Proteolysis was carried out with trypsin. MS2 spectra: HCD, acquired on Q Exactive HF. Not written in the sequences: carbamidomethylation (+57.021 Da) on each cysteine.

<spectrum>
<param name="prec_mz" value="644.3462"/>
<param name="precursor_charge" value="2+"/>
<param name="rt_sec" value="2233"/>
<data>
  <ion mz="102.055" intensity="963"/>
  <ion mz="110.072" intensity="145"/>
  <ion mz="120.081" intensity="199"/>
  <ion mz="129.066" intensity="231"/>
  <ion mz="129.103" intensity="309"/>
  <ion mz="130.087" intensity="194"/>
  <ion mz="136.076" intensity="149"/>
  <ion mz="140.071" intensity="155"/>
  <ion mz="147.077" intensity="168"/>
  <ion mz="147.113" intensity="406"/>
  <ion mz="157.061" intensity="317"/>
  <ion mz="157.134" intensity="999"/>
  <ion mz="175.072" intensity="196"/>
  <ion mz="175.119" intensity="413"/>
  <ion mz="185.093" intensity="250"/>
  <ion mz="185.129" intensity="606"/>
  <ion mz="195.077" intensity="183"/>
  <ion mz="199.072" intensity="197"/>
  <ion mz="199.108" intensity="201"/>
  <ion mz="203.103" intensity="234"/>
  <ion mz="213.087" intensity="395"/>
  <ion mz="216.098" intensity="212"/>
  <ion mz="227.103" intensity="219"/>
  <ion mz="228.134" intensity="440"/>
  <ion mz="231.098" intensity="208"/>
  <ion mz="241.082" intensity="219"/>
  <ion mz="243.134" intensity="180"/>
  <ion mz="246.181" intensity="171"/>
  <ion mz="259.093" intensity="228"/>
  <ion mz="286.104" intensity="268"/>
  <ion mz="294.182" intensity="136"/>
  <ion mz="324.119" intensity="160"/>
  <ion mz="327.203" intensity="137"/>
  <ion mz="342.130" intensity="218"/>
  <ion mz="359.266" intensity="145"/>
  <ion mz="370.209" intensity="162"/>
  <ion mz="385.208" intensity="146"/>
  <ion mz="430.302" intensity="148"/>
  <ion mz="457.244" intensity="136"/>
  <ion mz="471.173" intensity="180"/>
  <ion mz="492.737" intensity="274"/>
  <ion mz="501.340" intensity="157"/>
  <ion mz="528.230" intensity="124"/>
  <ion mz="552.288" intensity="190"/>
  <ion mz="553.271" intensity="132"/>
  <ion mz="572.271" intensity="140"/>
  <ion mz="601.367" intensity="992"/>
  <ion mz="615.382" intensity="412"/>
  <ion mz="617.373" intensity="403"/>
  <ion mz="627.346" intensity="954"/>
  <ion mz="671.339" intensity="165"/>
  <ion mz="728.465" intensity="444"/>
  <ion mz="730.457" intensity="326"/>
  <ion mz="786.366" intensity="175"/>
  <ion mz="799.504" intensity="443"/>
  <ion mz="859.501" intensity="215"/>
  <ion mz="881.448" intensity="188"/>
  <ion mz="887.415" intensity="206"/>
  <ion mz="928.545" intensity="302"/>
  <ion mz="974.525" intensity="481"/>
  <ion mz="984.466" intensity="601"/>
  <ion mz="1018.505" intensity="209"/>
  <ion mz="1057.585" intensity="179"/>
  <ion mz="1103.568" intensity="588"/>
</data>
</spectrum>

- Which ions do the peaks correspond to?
  102.055 [imm. E], 129.103 [y1-H2O], 130.087 [y1-NH3], 147.113 [y1], 157.134 [a2], 185.129 [b2], 552.288 [y9^2+], 617.373 [y5], 730.457 [y6], 859.501 [y7], 974.525 [y8], 1103.568 [y9]

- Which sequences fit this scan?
  ALEDEINSLRK (prob. 90%)

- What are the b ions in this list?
  b2.

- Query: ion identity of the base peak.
  At m/z 157.134: a2, corresponding to the first 2 residues (AL), charge 1+, minus CO.